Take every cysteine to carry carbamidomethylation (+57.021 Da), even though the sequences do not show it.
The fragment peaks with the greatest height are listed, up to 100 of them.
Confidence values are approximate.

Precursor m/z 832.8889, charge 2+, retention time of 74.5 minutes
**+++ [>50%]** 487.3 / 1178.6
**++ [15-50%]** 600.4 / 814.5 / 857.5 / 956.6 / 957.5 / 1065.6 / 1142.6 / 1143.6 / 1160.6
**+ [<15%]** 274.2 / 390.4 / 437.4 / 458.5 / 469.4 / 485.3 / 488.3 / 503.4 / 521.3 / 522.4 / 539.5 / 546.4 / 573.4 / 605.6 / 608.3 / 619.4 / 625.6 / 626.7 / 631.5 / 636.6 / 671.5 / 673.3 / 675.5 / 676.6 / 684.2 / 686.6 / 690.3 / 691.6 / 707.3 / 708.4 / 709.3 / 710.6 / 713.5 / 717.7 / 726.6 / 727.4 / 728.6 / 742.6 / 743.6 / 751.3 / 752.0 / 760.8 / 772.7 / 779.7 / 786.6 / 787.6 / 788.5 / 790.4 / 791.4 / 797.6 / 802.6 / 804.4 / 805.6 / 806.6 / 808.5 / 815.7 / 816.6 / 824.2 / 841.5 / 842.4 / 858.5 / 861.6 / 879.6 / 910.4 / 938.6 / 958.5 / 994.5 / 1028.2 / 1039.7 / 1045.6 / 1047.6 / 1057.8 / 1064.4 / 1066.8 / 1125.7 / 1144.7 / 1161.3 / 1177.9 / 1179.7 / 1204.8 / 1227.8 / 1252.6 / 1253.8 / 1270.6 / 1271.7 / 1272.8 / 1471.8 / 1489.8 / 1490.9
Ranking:
1) DETDFTVADAIPGSAR	0.99
Calculated mass: 1663.7689 Da; Intensity explained: 52%; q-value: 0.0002; Neutral mass: 1663.763 Da
Fragment ions: y4 (390.4); y5 (487.3); y6 (600.4); y7 (671.5); y8 (786.6); y9 (857.5); y10 (956.6); y11 (1057.8); y12 (1204.8); b5 (608.3); b7 (808.5); b8 (879.6); b9 (994.5); b10 (1065.6); b11 (1178.6); b15 (1490.9); y5-H2O (469.4); y10-H2O (938.6); y11-H2O (1039.7); b7-H2O (790.4); b10-H2O (1047.6); b11-H2O (1160.6); y5 iso1 (488.3); y8 iso1 (787.6); y9 iso1 (858.5); b10 iso1 (1066.8); b11 iso1 (1179.7)

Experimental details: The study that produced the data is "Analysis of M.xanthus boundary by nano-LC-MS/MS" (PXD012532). Taxon: Myxococcus xanthus DK 1622. Proteomics of Myxococcus xanthus colony boundaries formed between wild-type DK1622 and the incompatible immunity mutant ΔMXAN_0049 on agar plates. Cells from the boundary zone are compared with cells from non-boundary interaction zones (DK1622 against DK1622 and ΔMXAN_0049 against ΔMXAN_0049), with three biological replicates each. Conditions of this sample: strain: DK1622; material: colony cells from interaction zone; medium: CTT agar (1.5%); pairing: wild type with wild type (non-boundary); genotype: wild type. enzyme=trypsin. Tandem mass spectra were obtained on LTQ Orbitrap Velos by means of CID fragmentation. Fragments were measured at unit resolution, so match them within 0.5 m/z.